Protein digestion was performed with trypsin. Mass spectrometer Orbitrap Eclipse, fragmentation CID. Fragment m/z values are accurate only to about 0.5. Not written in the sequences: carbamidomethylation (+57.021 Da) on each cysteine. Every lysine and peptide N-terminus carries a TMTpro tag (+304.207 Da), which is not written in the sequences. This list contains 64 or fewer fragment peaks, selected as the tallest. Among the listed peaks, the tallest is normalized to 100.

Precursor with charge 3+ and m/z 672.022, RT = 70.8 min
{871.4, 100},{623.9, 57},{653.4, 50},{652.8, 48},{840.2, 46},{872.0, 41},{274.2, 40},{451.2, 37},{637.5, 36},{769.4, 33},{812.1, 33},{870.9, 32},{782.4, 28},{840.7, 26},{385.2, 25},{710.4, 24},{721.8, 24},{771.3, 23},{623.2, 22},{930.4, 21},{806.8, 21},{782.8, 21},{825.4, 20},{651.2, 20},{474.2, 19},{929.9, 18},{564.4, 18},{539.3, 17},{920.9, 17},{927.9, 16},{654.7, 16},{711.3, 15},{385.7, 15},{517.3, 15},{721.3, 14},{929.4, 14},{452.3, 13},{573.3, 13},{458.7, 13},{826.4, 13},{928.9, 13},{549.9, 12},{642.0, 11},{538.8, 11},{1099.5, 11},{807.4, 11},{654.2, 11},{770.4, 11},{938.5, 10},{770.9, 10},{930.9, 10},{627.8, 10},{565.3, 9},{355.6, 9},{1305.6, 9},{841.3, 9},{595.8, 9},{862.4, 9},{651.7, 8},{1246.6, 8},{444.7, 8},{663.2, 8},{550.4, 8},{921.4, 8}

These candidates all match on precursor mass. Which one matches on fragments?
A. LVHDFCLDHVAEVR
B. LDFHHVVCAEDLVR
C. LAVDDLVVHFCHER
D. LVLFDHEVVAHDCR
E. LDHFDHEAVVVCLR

Candidate A: LVHDFCLDHVAEVR. Series b and y, matched ions: 22 for A, 4 for B, 1 for C, 4 for D and 2 for E.

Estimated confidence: almost certain
Interpreted peaks:
y2: 274.2
y6++: 355.6
y3-H2O or b4++: 385.2
b5++: 458.7
y4: 474.2
b2: 517.3
b6++: 538.8
y9++: 549.9
y5: 573.3
b7++: 595.8
y10++: 623.2
b8++: 652.8
y6: 710.4
b9++: 721.8
b4: 769.4
b4 isotope: 770.4
b10++: 771.3
y7-H2O: 807.4
y7: 825.4
y7 isotope: 826.4
b12++: 871.4
y8-NH3: 921.4
y8: 938.5